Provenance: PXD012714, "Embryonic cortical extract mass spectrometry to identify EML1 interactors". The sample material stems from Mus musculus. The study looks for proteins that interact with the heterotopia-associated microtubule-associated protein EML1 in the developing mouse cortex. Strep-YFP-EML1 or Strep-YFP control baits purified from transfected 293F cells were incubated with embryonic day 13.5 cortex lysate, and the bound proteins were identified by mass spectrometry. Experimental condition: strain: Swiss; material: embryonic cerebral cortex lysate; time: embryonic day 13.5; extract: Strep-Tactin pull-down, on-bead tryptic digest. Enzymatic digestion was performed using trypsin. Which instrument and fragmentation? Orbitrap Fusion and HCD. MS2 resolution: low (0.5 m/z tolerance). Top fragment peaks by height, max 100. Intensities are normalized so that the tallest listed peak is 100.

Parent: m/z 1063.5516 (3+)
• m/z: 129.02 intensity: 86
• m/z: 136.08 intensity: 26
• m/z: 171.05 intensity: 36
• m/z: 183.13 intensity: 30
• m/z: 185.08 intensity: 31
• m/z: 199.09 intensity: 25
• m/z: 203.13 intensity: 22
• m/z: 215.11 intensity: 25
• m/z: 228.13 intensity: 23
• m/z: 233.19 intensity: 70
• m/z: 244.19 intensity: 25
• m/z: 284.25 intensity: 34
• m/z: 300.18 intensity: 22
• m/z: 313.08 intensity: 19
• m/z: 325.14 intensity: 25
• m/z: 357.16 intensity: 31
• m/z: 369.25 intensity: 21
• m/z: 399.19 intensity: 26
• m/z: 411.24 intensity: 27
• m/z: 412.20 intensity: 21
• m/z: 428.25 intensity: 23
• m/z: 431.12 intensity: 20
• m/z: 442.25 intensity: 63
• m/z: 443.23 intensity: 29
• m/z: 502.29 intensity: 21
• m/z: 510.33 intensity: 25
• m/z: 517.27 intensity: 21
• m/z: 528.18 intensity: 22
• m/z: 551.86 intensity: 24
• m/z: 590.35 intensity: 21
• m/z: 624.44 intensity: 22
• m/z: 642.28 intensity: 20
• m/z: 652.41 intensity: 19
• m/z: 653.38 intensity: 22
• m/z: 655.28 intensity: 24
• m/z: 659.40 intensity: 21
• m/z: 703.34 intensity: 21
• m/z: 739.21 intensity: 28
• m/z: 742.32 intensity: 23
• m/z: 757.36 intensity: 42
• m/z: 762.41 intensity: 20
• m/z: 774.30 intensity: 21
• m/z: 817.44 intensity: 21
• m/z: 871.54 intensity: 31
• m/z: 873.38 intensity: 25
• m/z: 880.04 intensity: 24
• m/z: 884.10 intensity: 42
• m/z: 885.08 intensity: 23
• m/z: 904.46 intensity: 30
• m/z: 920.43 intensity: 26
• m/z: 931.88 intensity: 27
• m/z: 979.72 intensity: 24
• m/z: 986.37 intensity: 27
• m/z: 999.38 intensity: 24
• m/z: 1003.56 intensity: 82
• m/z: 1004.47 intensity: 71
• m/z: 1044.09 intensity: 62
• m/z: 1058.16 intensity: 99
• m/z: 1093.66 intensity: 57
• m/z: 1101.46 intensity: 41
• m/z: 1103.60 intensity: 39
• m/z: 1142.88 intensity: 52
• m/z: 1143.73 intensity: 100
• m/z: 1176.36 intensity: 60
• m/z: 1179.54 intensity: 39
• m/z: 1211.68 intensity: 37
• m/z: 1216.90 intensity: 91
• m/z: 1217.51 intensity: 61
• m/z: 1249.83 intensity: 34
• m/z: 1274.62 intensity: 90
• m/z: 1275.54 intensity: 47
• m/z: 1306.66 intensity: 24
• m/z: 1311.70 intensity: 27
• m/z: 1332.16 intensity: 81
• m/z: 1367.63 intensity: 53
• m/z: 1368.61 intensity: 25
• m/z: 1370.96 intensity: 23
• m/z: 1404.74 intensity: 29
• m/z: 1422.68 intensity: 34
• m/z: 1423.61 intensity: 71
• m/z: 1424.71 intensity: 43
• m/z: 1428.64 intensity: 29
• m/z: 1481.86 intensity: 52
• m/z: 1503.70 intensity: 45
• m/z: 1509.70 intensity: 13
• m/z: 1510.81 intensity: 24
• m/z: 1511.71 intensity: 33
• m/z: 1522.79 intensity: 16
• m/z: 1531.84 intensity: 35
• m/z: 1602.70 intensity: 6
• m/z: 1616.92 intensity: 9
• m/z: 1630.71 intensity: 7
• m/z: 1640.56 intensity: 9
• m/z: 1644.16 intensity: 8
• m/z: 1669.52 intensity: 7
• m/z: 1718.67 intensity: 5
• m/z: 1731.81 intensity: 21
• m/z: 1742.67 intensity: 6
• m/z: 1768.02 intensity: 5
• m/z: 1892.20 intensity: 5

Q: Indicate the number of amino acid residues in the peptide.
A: Its length is 28 residues.

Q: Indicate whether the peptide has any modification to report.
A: No modifications to list.

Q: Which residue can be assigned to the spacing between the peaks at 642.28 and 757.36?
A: Gap: 115.08 | Match: aspartate (D) | Residue mass: 115.03

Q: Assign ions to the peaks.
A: 203.13 [y3++ +VMR], 762.41 [y6 +PIF], 1003.56 [y9 +PGS], 502.29 [y9++], 551.86 [y10++ +V], 1216.90 [y21++], 1274.62 [y22++ +D], 1332.16 [y23++ +D], 1367.63 [y24++ +A], 228.13 [b2 +KV], 642.28 [b6], 757.36 [b7 +D], 904.46 [b8 +F], 1531.84 [b13], 979.72 [b17++], 1044.09 [b18++ +E], 1093.66 [b19++ +V], 325.14 [b3-NH3], 510.33 [b5-NH3], 739.21 [b7-H2O], 428.25 [a4], 880.04 [b15++ or b24+++]

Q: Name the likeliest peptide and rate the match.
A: KVNNADDFPNLFRQVQAEVPGSPIFVMR
Confidence: near certain
Also possible: none in contention

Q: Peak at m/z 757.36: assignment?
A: The peak at m/z 757.36 is the ion b7, which here means the first 7 residues (KVNNADD), charge 1+.

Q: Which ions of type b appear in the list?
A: b2, b6, b7, b8, b13, b17, b18 and b19.